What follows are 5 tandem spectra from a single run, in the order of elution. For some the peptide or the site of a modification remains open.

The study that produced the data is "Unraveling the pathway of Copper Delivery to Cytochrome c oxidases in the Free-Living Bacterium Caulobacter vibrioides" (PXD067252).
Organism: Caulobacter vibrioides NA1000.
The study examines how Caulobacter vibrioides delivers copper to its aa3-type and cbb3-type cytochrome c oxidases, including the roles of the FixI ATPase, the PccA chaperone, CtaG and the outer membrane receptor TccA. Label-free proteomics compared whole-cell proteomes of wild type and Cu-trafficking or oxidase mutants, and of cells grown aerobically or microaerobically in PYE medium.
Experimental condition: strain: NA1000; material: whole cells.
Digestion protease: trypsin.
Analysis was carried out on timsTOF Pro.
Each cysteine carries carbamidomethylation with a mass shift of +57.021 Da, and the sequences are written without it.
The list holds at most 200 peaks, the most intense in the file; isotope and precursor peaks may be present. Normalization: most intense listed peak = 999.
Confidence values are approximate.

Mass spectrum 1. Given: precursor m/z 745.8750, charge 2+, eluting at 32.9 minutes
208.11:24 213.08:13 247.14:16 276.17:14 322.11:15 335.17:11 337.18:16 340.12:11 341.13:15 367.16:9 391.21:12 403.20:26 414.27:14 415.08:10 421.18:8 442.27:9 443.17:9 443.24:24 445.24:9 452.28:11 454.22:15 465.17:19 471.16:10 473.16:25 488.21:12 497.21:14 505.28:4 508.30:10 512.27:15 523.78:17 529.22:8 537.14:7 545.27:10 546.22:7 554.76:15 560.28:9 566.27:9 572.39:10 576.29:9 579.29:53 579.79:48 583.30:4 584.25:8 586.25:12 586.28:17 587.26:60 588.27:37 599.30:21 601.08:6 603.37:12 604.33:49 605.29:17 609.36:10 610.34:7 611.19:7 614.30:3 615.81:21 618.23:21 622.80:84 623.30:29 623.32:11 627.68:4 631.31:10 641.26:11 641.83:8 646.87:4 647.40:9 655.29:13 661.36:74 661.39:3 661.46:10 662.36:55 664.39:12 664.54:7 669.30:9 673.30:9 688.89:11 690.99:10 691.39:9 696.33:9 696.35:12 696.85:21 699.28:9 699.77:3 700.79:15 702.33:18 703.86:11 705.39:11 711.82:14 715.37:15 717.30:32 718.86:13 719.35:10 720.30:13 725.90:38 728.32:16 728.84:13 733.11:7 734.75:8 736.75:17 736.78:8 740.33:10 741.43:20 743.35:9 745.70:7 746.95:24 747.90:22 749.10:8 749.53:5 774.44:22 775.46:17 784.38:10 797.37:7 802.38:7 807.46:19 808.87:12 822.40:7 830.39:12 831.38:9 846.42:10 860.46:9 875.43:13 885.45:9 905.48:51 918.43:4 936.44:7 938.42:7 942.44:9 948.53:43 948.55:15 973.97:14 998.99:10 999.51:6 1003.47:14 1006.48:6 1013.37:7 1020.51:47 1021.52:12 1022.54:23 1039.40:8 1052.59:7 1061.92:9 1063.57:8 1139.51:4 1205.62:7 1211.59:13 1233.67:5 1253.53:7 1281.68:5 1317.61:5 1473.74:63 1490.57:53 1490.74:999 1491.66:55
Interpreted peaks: 247.14 = b2; 579.29 = y11++; 579.79 = y11++ isotope; 586.25 = b5; 604.33 = y6; 622.80 = y12++; 623.30 = y12++ isotope; 661.36 = y7; 662.36 = y7 isotope; 696.33 = y13++; 699.28 = b6-H2O; 717.30 = b6; 774.44 = y8; 905.48 = y9; 1003.47 = y10-NH3; 1020.51 = y10; 1211.59 = b12-H2O; 1490.74 = precursor
Match: VFSHDMIGSALASR (confidence 0.99)
Theoretical neutral mass: 1489.7347 Da; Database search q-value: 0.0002; Measured neutral mass: 1489.735 Da

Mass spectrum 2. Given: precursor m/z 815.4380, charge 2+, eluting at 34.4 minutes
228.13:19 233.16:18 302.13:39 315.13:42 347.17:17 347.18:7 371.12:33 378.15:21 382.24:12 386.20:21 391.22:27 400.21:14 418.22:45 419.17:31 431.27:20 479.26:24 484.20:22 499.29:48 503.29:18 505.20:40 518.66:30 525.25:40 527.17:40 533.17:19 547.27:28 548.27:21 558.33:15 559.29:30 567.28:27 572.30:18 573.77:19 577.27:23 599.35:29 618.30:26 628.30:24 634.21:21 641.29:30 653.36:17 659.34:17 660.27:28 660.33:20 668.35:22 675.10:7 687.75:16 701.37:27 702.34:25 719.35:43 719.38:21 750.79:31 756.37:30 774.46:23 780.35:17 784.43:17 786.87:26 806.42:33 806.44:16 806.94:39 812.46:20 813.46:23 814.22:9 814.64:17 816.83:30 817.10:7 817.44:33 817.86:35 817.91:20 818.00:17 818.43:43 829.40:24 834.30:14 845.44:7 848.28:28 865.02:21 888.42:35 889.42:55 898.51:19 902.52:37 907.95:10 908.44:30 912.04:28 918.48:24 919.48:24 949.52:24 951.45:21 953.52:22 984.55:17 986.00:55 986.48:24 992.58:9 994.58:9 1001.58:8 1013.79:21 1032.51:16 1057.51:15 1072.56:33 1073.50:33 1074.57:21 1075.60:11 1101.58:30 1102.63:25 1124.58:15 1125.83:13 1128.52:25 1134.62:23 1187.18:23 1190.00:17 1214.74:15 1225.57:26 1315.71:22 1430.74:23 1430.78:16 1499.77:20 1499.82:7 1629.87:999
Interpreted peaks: 386.20 = b4; 400.21 = y4-H2O; 418.22 = y4; 499.29 = b5; 547.27 = y5; 618.30 = y6; 702.34 = y7-NH3; 719.35 = y7; 806.44 = precursor-H2O++; 806.94 = precursor-NH3++; 812.46 = b8; 818.43 = y8; 1032.51 = y10; 1315.71 = y13; 1430.74 = y14; 1629.87 = precursor
Match: KADAIVDVVTAEDVGK (confidence 0.90)
Theoretical neutral mass: 1628.8621 Da; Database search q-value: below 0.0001; Measured neutral mass: 1628.861 Da

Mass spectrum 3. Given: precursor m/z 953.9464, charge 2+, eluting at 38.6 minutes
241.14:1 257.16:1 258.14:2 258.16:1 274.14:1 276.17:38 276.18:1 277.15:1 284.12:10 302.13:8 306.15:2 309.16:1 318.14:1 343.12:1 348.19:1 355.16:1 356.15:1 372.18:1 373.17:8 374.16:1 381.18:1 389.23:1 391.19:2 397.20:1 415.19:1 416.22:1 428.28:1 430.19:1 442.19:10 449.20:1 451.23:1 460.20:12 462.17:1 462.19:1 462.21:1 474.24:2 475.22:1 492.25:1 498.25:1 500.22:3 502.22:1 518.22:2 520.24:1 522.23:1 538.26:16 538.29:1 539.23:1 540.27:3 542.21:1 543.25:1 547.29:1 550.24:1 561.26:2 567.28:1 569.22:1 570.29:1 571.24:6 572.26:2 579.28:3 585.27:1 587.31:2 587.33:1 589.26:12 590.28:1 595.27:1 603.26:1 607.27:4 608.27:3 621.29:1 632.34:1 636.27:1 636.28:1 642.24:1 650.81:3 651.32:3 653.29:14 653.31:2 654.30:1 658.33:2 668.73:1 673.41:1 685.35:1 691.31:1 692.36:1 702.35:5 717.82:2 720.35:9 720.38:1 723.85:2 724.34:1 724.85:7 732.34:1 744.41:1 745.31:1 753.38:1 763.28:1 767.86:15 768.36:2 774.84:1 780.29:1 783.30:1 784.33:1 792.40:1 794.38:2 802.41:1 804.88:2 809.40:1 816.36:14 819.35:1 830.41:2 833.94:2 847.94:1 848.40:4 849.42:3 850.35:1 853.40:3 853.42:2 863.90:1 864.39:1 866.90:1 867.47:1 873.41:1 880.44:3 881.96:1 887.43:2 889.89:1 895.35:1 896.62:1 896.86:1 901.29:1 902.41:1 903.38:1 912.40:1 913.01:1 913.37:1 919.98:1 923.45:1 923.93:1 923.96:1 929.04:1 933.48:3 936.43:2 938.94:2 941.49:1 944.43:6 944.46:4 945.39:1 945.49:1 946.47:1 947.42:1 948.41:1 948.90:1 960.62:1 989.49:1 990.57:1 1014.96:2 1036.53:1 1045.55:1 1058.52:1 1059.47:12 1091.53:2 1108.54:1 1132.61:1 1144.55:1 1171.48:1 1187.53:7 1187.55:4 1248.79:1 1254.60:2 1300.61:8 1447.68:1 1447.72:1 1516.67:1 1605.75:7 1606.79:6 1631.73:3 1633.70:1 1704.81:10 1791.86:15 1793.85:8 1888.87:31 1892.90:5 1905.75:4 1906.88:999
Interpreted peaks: 258.16 = y2-H2O; 274.14 = a3; 276.17 = y2; 284.12 = b3-H2O; 302.13 = b3; 355.16 = b4-H2O; 373.17 = b4; 391.19 = y3; 442.19 = b5-H2O; 460.20 = b5; 538.26 = y4; 579.28 = a6; 585.27 = y9-H2O++; 589.26 = b6-H2O; 607.27 = b6; 608.27 = b6 isotope; 636.27 = y5-NH3; 650.81 = y10++; 651.32 = y10++ isotope; 653.29 = y5; 692.36 = a7; 702.35 = b7-H2O; 720.35 = b7; 767.86 = y12++; 768.36 = y12++ isotope; 794.38 = y13-H2O++; 816.36 = y6; 830.41 = b8-H2O; 848.40 = b8; 866.90 = b15++; 887.43 = y15-H2O++; 944.46 = y7; 1059.47 = y8; 1091.53 = b10; 1187.53 = y9; 1254.60 = b11; 1300.61 = y10; 1447.68 = y11; 1516.67 = b13; 1605.75 = y13; 1631.73 = b14; 1704.81 = y14; 1791.86 = y15; 1906.88 = precursor
Match: DSVASFLQDKYDFDTR (confidence 0.90)
Theoretical neutral mass: 1905.8745 Da; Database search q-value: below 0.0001; Measured neutral mass: 1905.878 Da

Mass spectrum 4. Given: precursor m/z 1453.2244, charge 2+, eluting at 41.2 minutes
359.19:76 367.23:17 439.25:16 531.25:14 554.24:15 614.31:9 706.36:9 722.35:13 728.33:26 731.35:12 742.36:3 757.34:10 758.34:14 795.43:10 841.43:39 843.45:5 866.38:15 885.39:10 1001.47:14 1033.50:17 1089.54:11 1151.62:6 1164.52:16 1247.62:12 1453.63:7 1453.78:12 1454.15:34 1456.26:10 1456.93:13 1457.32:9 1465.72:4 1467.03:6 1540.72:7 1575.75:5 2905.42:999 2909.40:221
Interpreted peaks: 359.19 = y3; 531.25 = y5; 728.33 = b7; 757.34 = y7; 841.43 = b8; 885.39 = y8; 1089.54 = y20++; 1540.72 = y14; 2905.42 = precursor
Match: AEIVEADIPNVTIGQEVEIQPEGDPDK (confidence 0.60)
Measured neutral mass: 2904.434 Da

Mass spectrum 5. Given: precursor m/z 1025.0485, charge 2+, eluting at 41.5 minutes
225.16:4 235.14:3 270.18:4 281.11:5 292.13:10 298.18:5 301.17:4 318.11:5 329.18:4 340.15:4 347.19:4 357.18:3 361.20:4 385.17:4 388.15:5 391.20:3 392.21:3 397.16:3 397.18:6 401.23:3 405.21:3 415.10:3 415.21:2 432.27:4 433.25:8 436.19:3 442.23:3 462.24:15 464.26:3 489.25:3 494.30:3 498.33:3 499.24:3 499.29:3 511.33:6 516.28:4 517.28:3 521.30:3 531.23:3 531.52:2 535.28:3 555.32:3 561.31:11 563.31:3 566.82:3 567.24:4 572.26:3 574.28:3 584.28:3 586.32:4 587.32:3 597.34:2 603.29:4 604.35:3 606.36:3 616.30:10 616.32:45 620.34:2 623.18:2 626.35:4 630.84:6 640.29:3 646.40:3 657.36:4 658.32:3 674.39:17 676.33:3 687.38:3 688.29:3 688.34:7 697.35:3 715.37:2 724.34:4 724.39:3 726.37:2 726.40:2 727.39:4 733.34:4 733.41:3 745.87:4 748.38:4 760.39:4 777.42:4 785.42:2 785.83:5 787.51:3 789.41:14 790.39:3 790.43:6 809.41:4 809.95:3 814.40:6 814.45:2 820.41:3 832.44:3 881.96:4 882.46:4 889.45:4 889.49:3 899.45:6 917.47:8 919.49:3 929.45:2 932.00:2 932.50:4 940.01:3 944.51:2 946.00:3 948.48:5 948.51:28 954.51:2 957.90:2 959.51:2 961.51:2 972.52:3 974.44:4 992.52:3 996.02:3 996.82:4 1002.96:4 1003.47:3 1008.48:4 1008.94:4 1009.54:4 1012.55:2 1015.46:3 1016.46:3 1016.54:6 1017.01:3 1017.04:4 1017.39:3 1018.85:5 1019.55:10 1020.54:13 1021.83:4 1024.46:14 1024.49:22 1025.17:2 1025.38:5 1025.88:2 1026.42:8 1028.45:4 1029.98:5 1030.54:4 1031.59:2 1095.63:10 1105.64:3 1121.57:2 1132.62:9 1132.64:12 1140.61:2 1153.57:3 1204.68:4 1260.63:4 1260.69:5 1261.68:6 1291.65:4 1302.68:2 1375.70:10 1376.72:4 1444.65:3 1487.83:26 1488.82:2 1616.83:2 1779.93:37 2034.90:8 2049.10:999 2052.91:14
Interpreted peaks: 270.18 = b3; 361.20 = y2; 415.21 = y3-NH3; 433.25 = b4; 561.31 = b5; 566.82 = y10++; 616.32 = y5; 630.84 = y12++; 657.36 = b6-NH3; 674.39 = b6; 726.40 = y6-H2O; 727.39 = y6-NH3; 789.41 = b7; 881.96 = y16-NH3++; 882.46 = y16-NH3++ isotope; 899.45 = b9-H2O; 917.47 = b9; 940.01 = y17++; 948.51 = y8; 1012.55 = b10-H2O; 1016.54 = precursor-NH3++; 1017.04 = precursor-NH3++ isotope; 1019.55 = y9; 1030.54 = b10; 1132.64 = y10; 1140.61 = b12-H2O; 1260.69 = y12; 1261.68 = y12 isotope; 1375.70 = y13; 1616.83 = y15; 1779.93 = y16; 2049.10 = precursor
Match: AVVYQIDGALAGFKPSAWR (confidence 0.90)
Theoretical neutral mass: 2048.0843 Da; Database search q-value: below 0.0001; Measured neutral mass: 2048.082 Da